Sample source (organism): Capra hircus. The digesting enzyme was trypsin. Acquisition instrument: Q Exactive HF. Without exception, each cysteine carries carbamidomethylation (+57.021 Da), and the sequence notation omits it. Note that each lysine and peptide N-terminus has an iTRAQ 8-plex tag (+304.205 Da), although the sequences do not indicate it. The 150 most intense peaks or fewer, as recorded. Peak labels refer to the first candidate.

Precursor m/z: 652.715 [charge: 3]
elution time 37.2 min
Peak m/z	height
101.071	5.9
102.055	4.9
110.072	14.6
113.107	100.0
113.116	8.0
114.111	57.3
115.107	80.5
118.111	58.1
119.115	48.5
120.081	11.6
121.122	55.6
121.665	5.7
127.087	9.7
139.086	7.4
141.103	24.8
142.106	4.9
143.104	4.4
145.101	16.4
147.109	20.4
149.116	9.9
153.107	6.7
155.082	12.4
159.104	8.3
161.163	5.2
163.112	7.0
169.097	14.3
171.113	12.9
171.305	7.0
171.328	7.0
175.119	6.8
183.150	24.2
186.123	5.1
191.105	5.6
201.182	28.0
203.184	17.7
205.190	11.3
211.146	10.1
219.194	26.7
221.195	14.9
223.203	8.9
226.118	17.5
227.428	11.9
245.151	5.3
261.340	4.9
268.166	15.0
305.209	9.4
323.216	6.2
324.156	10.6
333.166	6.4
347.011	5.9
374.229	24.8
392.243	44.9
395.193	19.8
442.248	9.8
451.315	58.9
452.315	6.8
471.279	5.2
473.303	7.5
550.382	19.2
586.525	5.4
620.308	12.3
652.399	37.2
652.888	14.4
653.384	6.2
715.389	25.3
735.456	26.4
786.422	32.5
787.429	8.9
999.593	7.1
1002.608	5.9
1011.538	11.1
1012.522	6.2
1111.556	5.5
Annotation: 451.315 y1 +K, 550.382 y2 +V, 735.456 y4 +GQ, 473.303 y6++ +PL, 1002.608 y7 +G, 392.243 b1 +S, 715.389 b4 +PPE, 786.422 b5 +A, 1011.538 b8 +PAG, 471.279 b2-H2O, 226.118 int. PAG, 324.156 int. PPE, 395.193 int. PPEA, 101.071 Imm-Q, 102.055 Imm-E, 305.209 tag ion, 113.107 tag reporter, 113.116 tag reporter, 114.111 tag reporter, 115.107 tag reporter, 118.111 tag reporter, 119.115 tag reporter, 121.122 tag reporter, 452.315 y1 13C, 787.429 b5 13C
Best hit: SPPEAPAGPLGQVK
Conf.: secure, 99%
Other contenders: none
Share of listed intensity explained: 57%
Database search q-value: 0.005
Cleavage: one end was not made by the enzyme
Residues the ladder does not order: P2-E4, P6-A7, P9-L10, G11-Q12